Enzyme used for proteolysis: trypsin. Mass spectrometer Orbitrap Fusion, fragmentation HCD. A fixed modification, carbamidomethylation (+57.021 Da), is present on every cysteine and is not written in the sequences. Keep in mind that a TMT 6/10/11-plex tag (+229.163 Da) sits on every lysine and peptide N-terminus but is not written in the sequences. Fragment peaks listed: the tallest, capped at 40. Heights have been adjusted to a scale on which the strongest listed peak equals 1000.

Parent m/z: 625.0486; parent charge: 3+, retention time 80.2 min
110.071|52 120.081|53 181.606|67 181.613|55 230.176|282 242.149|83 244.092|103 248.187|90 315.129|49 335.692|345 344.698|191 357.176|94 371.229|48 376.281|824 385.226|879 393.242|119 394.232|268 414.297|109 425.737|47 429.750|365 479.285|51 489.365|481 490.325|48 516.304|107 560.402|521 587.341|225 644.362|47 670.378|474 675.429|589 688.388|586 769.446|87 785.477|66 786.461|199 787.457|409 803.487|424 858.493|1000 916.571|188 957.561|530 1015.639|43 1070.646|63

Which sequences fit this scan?
TNAATVAVIQDALK, very high

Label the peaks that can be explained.
376.281 is y1; 489.365 is y2; 560.402 is y3; 675.429 is y4; 803.487 is y5; 916.571 is y6; 1015.639 is y7; 516.304 is b3; 587.341 is b4; 688.388 is b5; 787.457 is b6; 858.493 is b7; 957.561 is b8; 1070.646 is b9; 785.477 is y5-H2O; 786.461 is y5-NH3; 393.242 is y5-H2O^2; 670.378 is b5-H2O; 769.446 is b6-H2O; 242.149 is internal IQ; 244.092 is internal QD; 315.129 is internal QDA; 371.229 is internal TVAV

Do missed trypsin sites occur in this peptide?
No.

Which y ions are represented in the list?
y1, y2, y3, y4, y5, y6 and y7.

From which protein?
Gamma-glutamyl phosphate reductase (proA, P07004), residues 151 to 164.

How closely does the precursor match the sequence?
The expected m/z is 625.0435, making the error +8.2 ppm.